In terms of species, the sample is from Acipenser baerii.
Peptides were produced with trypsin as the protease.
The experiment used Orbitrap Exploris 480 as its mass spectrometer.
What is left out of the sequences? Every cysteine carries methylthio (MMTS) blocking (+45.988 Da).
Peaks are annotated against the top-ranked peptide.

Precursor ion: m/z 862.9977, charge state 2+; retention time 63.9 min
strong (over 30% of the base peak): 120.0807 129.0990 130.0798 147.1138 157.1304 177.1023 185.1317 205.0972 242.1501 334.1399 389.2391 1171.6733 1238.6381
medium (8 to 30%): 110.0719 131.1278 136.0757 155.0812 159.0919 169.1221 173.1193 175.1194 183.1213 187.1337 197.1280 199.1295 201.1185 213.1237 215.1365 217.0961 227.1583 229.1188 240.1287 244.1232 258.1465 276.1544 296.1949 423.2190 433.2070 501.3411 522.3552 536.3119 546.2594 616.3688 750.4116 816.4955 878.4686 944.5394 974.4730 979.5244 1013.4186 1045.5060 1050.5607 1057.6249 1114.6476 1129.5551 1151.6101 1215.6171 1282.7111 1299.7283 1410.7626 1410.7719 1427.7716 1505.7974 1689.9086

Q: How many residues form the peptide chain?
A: A total of 16 residues.

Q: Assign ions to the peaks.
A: y11 (1171.6733) | y1 (147.1138) | b2 (185.1317) | y7 (816.4955) | b5-H2O (536.3119) | y12-NH3 (1282.7111) | b10-NH3 (979.5244) | y12 (1299.7283) | y13-NH3 (1410.7626) | y5 (616.3688) | y8 (944.5394) | y10 (1114.6476) | y4 (501.3411) | y13 (1427.7716) | y9 (1057.6249)

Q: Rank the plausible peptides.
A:
#1 AIIQQGGLQSIDQLIK [99%]

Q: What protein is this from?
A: Programmed cell death 6-interacting protein (EOD39_6728, A0A662YXY6, Acipenser ruthenus), residues 422 to 437 (other genes whose proteins hold it: 2).

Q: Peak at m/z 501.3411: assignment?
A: The peak at m/z 501.3411 comes from y4, that is, the last 4 residues (QLIK), charge 1+.

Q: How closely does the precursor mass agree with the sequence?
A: The m/z calculates to 862.9989, so the error is -1.4 ppm.

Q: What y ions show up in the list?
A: y1, y4, y5, y7, y8, y9, y10, y11, y12 and y13.